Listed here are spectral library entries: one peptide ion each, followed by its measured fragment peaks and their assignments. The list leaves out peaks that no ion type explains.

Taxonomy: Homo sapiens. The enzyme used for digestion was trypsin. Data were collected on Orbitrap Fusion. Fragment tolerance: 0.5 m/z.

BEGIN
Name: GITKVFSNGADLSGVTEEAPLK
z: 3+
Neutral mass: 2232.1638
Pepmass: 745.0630
m/e rel_int annotation
129.12 80 y1-H2O
143.13 37 a2
147.19 28 y1
171.06 24 b2
244.11 48 a3
260.15 19 y2
279.22 22 y5++
357.23 95 y3
358.29 32 y3 iso1
428.29 50 y4
453.06 19 b9++
499.31 31 b5
536.77 27 b11-H2O++
557.34 24 y5
646.27 41 b13++ or b6
686.32 31 y6
787.38 100 y7
788.43 39 y7 iso1
886.56 20 y8
943.55 60 y9
944.62 33 y9 iso1
1013.53 25 y10-NH3
1030.57 46 y10
1031.71 27 y10 iso1
1090.52 39 b11
1091.66 18 b11 iso1
END
Chance of being right: 0.99